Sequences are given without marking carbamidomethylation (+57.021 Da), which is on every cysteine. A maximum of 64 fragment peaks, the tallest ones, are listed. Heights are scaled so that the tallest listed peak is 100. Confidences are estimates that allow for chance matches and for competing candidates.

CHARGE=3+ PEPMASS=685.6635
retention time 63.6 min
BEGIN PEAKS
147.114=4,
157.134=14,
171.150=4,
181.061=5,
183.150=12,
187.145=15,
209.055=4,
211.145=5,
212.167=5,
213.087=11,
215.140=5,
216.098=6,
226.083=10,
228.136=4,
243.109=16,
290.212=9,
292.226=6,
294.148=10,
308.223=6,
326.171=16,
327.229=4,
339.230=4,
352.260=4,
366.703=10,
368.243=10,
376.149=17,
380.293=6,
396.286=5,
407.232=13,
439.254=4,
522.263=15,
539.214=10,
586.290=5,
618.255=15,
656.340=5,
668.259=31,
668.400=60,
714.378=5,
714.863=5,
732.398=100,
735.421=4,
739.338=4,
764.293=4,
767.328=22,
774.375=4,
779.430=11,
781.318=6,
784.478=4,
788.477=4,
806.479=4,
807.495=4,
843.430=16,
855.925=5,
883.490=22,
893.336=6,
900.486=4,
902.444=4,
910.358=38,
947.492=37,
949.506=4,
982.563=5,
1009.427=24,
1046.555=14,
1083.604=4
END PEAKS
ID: NQPDYYEVVSQPIDLM(ox)K 0.99
Modified residues: oxidation on M16
Monoisotopic mass: 2053.9667 Da
Bond coverage: 11 of 16
Precursor neutral mass: 2053.969 Da
Order not fixed by the main ion series: N1-Q2, P3-Y5, S10-Q11, P12-I13
Peak annotations:
147.114: y1+
183.150: PI-CO internal
211.145: PI internal
213.087: PD internal
216.098: SQ internal
226.083: b2-NH3+
243.109: b2+
294.148: y2+
326.171: PID internal
366.703: y6++
376.149: PDY internal
407.232: y3+
439.254: PIDL internal
522.263: y4+
539.214: PDYY internal
586.290: PIDLM(ox) internal
618.255: b5+
668.259: PDYYE internal
668.400: y6-CH4SO+
714.378: y6-H2O+
732.398: y6+
764.293: b6-NH3+
767.328: PDYYEV internal
781.318: b6+
843.430: y7-NH3+
883.490: y8-CH4SO+
893.336: b7-NH3+
910.358: b7+
947.492: y8+
982.563: y9-CH4SO+
1009.427: b8+
1046.555: y9+

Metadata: In terms of species, the sample is from Homo sapiens. Recorded for this sample: strain: U2OS; treatment: hydroxyurea; time: 24 h; extract: His10-SUMO-2 conjugate purification (denaturing). The protein sample was treated with trypsin for digestion. Fragmented using HCD.